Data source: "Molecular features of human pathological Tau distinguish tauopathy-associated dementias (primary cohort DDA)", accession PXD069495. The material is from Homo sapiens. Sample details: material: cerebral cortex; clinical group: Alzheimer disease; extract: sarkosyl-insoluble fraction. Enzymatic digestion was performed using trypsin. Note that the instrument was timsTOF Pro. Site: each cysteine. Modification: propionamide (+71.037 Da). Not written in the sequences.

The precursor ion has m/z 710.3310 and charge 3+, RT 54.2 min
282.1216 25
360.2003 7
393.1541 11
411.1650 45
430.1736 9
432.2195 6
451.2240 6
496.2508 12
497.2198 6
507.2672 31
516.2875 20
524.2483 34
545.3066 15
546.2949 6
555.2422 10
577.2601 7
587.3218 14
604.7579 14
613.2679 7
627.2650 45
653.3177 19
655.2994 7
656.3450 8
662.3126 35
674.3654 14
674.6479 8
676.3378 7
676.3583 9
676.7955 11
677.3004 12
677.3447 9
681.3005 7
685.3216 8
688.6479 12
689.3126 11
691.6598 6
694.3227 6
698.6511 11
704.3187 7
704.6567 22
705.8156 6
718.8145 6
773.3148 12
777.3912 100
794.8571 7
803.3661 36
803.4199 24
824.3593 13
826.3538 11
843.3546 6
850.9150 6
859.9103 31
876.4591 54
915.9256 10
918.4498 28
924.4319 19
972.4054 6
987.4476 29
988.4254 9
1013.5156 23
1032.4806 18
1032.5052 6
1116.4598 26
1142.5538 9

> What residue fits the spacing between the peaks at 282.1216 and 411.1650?
The separation is 129.0434, consistent with glutamate (E) at residue mass 129.0426.

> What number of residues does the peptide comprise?
Residue count: 18.

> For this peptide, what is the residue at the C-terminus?
R, arginine.

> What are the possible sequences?
GSHELGQDYEHVTMLQER
ID confidence: very strong
Close rivals: nothing close

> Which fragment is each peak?
y3 (432.22) | y4 (545.31) | y5 (676.34) | y6 (777.39) | y7 (876.46) | y8 (1013.52) | y8++ (507.27) | y9 (1142.55) | y10++ (653.32) | y13++ (803.37) | y14++ (859.91) | y15++ (924.43) | y16+++ (662.31) | b3 (282.12) | b4 (411.17) | b5 (524.25) | b8 (824.36) | b10 (1116.46) | b11++ (627.27) | b12++ (676.80) | y13-NH3++ (794.86) | y14-H2O++ (850.92) | y15-NH3++ (915.93) | b4-H2O (393.15) | b13-NH3++ (718.81) | a5 (496.25) | precursor-H2O+++ (704.32) | precursor-NH3+++ (704.66) | YEH internal (430.17) | b12++ iso1 (677.30)